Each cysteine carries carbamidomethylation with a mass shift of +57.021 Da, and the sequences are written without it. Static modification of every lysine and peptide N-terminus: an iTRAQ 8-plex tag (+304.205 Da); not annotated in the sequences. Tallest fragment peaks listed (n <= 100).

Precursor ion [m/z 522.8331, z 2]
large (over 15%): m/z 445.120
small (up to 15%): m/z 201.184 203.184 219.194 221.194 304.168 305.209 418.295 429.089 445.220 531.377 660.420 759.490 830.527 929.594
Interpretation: LLEVAVP (secure)
Modifications: only the fixed ones
Chemical formula: C42[13C]7H85N10[15N]O13
Monoisotopic mass: 1043.6534 Da
Cleavages seen: 6 of 6
Residues whose order the peaks leave open: none
Peaks accounted for:
m/z 418.295: b(1)
m/z 531.377: b(2)
m/z 660.420: b(3)
m/z 759.490: b(4)
m/z 830.527: b(5)
m/z 929.594: b(6)
m/z 305.209: whole tag

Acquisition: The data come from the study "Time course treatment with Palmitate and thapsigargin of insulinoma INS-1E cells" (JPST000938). Species sampled: Rattus rattus. Sample conditions: material: INS-1E insulinoma cells; strain: INS-1E. For digestion, trypsin was used. Acquisition: HCD on LTQ Orbitrap Velos.